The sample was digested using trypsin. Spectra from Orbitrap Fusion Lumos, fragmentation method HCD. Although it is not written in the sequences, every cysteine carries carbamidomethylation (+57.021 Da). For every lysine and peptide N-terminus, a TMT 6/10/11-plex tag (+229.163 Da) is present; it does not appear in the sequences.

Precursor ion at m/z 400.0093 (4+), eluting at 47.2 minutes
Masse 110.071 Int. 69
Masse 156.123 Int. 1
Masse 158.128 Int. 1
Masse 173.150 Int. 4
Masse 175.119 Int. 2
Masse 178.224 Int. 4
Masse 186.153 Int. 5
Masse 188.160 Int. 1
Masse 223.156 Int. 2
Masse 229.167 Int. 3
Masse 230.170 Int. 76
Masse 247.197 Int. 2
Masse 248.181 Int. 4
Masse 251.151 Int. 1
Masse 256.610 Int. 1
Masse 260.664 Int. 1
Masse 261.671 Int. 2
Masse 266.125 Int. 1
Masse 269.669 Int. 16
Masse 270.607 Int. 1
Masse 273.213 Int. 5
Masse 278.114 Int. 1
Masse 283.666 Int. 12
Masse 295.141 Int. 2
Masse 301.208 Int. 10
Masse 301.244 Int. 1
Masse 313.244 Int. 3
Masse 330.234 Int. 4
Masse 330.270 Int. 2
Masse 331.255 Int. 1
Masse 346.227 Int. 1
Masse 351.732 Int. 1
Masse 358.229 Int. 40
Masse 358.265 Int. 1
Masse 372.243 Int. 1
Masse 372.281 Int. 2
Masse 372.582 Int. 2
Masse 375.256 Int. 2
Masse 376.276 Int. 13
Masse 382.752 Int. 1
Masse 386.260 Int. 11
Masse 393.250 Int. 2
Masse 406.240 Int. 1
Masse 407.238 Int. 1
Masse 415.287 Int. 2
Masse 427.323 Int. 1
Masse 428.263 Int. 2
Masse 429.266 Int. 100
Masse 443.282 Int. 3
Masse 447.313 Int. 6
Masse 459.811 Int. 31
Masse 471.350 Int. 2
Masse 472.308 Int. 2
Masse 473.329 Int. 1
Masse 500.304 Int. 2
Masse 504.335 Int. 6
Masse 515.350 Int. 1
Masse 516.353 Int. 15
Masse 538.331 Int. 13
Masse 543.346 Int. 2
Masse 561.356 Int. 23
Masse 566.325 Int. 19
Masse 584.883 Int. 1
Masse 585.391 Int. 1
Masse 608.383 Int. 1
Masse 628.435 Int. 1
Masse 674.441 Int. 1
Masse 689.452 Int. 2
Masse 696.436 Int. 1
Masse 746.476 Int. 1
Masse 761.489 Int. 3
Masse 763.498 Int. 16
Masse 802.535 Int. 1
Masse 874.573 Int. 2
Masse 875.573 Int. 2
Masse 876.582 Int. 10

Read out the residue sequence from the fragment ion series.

Converting the precursor at m/z 400.0093 (4+) to neutral mass gives 1596.008 Da.

In the y series, reading runs from the C-terminus and begins at water plus a proton (19.018):
y1 376.276: +357.258 = K(+229.16)
y2 447.313: +71.037 = A
y3 504.335: +57.022 = G
y4 561.356: +57.021 = G
Delta mass, final y ion to intact peptide (MH+): 1035.66 = a gap that this step does not resolve

b series (read from the N-terminus; start 1.007, a proton):
b1 301.208: +300.201 = A with the terminal +229.16
b2 358.229: +57.021 = G
b3 429.266: +71.037 = A
b4 566.325: +137.059 = H

Joining the ladders at b 566.325 and y 561.356: 470.34 = tentatively K(+229.16) + L/I, order unknown

What the steps support is AGAH{470.34}GGAK; they leave the rest open.

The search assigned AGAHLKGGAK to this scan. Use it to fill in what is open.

LK[TMT6plex] accounts for the 470.34 gap (calc. 470.342).
Total: 1596.008 Da calculated, 1596.008 Da from the precursor.

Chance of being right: 0.99
Matched peaks: 376.276 [y_1]; 447.313 [y_2]; 504.335 [y_3]; 561.356 [y_4]; 459.811 [y_5²⁺]; 516.353 [y_6²⁺]; 584.883 [y_7²⁺]; 301.208 [b_1]; 358.229 [b_2]; 429.266 [b_3]; 566.325 [b_4]; 283.666 [b_4²⁺]; 346.227 [b_6³⁺]; 358.265 [y_1-H2O]; 543.346 [y_4-H2O]; 273.213 [a_1]; 330.234 [a_2]; 538.331 [a_4]; 223.156 [internal HL-CO]; 251.151 [internal HL]; 266.125 [internal GAH]; 415.287 [internal KG]; 471.350 [internal LK]; 472.308 [internal KGG]; 585.391 [internal LKGG]; 110.071 [imm. H]; 230.170 [intact tag]